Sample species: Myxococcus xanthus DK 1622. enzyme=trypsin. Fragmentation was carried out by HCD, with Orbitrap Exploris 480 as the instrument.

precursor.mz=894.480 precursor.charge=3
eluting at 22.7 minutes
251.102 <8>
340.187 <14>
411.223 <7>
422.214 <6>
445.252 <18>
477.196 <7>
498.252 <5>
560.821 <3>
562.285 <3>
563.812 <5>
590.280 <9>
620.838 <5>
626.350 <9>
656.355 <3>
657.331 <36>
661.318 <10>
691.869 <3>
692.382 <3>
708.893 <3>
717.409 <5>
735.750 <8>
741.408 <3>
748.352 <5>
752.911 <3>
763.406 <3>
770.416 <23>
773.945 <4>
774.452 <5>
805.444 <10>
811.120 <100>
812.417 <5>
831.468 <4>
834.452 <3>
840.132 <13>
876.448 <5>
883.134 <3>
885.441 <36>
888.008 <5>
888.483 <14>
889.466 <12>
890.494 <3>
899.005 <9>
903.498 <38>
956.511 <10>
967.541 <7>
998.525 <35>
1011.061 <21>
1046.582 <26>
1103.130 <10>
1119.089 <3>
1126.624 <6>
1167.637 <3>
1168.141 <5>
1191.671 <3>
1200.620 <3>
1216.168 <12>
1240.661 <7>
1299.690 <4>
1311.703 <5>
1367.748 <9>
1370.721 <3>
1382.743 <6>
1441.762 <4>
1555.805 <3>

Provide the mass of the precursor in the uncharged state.
A neutral mass of 2680.418 Da follows from (m/z − 1.00728) × 3.

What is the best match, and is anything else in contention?
YSPELASKPQVVAANKLDLPDAQAR
ID confidence: 0.99

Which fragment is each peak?
251.102 = b2, 340.187 = PEL internal, 411.223 = PELA internal, 445.252 = y4, 477.196 = b4, 498.252 = PELAS internal, 562.285 = a5, 563.812 = y10(2+), 590.280 = b5, 620.838 = y11(2+), 626.350 = PELASK internal, 656.355 = y12(2+), 657.331 = y6, 661.318 = b6, 691.869 = y13(2+), 741.408 = y14(2+), 748.352 = b7, 770.416 = y7, 876.448 = b8, 885.441 = y8, 888.483 = prec-H2O(3+), 890.494 = b17-NH3(2+), 899.005 = b17(2+), 903.498 = y17(2+), 956.511 = b18(2+), 967.541 = y18(2+), 998.525 = y9, 1011.061 = y19(2+), 1046.582 = y20(2+), 1103.130 = y21(2+), 1119.089 = b21(2+), 1126.624 = y10, 1167.637 = y22(2+), 1168.141 = y22(2+) M+1, 1200.620 = b11, 1216.168 = y23(2+), 1240.661 = y11, 1299.690 = b12, 1311.703 = y12, 1370.721 = b13, 1382.743 = y13, 1441.762 = b14, 1555.805 = b15